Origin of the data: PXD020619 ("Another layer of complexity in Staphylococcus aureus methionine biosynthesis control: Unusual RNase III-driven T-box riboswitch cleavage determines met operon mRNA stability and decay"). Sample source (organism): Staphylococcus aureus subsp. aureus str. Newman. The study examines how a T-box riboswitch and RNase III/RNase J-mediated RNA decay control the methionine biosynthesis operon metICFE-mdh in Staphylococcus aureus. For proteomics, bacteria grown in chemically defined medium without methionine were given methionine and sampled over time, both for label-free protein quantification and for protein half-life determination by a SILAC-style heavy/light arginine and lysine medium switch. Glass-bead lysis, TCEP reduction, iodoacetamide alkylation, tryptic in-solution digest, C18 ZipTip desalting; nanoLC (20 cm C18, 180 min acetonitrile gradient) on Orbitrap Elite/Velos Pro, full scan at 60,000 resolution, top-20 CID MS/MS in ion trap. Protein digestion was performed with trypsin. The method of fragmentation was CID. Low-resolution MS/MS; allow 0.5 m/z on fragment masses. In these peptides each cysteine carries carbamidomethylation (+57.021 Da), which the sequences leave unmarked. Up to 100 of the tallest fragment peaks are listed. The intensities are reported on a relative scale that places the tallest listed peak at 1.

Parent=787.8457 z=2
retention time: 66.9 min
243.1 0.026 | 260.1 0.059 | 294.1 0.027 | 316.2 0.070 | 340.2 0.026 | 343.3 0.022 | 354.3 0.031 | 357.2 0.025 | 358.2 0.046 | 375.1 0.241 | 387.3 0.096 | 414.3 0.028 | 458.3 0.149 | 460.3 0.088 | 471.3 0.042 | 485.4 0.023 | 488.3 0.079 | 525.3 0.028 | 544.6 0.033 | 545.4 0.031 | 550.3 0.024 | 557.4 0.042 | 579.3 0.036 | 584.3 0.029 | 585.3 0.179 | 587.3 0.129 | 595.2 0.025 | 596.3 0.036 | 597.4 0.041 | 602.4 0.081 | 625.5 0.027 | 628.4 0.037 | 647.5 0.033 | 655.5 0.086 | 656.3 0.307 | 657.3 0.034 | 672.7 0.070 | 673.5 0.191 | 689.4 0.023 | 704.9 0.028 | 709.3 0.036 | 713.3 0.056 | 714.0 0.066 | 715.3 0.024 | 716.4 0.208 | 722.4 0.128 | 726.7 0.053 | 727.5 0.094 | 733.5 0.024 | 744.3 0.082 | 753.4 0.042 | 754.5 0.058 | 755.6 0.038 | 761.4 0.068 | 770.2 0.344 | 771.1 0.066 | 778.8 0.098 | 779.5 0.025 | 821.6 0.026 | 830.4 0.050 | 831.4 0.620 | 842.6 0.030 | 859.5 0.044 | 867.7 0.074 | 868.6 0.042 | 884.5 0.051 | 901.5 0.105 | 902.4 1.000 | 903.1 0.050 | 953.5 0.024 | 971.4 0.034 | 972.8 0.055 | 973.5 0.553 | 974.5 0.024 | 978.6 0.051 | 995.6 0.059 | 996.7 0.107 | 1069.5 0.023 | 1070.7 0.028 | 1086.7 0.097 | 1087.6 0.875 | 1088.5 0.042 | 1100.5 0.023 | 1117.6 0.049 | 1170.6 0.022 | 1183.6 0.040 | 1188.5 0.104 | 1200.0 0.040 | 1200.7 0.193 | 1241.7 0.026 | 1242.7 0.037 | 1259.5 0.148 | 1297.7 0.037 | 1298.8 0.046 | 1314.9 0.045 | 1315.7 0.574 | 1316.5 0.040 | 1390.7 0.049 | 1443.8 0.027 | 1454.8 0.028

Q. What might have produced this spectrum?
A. MQDLNAADEEAAMR[+10.0083], 99%

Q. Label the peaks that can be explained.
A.
243.1,b2-NH3
260.1,b2
316.2,y2
357.2,b3-H2O
358.2,b3-NH3
375.1,b3
387.3,y3
458.3,y4
460.3,a4
471.3,b4-NH3
488.3,b4
584.3,b5-H2O
585.3,b5-NH3
587.3,y5
602.4,b5
656.3,b6-NH3
657.3,b6-NH3 13C
673.5,b6
716.4,y6
722.4,y13^2+
727.5,b7-NH3
744.3,b7
778.8,p-H2O^2+
831.4,y7
859.5,b8
884.5,y8-H2O
902.4,y8
971.4,b9-NH3
973.5,y9
974.5,y9 13C
1069.5,y10-H2O
1087.6,y10
1088.5,y10 13C
1100.5,b10-NH3
1117.6,b10
1170.6,b11-H2O
1183.6,y11-NH3
1188.5,b11
1200.7,y11
1259.5,b12
1297.7,y12-H2O
1315.7,y12
1316.5,y12 13C
1390.7,b13

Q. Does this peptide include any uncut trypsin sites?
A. No missed cleavages.

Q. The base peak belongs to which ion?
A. Assignment for m/z 902.4: y8, i.e. the last 8 residues (ADEEAAMR), charge 1+.